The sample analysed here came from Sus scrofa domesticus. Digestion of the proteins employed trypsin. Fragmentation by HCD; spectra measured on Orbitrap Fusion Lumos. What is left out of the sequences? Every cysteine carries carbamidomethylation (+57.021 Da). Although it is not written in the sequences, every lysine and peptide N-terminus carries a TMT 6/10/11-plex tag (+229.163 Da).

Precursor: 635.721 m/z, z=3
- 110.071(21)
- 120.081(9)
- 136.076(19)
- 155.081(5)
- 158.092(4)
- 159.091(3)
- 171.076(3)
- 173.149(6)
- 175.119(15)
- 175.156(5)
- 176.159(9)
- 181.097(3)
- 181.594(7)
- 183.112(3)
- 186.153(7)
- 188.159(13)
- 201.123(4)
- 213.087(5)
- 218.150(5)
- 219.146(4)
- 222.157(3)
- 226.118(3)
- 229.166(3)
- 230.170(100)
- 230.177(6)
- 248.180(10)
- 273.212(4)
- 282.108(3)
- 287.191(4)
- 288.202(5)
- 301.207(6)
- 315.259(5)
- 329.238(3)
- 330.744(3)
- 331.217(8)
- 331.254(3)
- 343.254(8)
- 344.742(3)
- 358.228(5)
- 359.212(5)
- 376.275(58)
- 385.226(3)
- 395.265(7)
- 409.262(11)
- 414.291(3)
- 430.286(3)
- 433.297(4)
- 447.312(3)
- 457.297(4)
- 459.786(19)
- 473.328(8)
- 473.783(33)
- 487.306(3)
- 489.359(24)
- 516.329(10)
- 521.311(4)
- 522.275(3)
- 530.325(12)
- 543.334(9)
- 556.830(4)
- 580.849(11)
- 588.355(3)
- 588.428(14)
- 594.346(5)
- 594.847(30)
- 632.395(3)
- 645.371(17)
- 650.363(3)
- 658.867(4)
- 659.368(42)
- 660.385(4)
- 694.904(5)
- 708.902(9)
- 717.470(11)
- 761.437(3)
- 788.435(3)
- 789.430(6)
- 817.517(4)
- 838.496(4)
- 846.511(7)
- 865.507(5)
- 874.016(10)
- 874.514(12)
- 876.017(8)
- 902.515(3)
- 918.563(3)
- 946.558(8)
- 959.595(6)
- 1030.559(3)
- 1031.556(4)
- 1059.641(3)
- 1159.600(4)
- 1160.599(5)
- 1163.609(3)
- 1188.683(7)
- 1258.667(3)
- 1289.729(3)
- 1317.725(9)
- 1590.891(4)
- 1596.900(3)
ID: TKEELEEVIK
Assignment confidence: 99%
Modifications: only the fixed ones; Matched intensity: 48%; Bond coverage: 9 of 9; Order not shown by the fragments: none
Ions assigned: whole tag = 230.170, b(1) = 331.217, b(2) 2+ = 344.742, y(1) = 376.275, b(3) 2+ = 409.262, b(4) 2+ = 473.783, y(2) = 489.359, b(5) 2+ = 530.325, y(3) = 588.428, b(6) 2+ = 594.847, b(7)-H2O 2+ = 650.363, b(7) 2+ = 659.368, b(8) 2+ = 708.902, y(4) = 717.470, b(3) = 817.517, y(5) = 846.511, a(4) = 918.563, b(4) = 946.558, y(6) = 959.595, b(5) = 1059.641, b(6) = 1188.683, a(7) = 1289.729, b(7) = 1317.725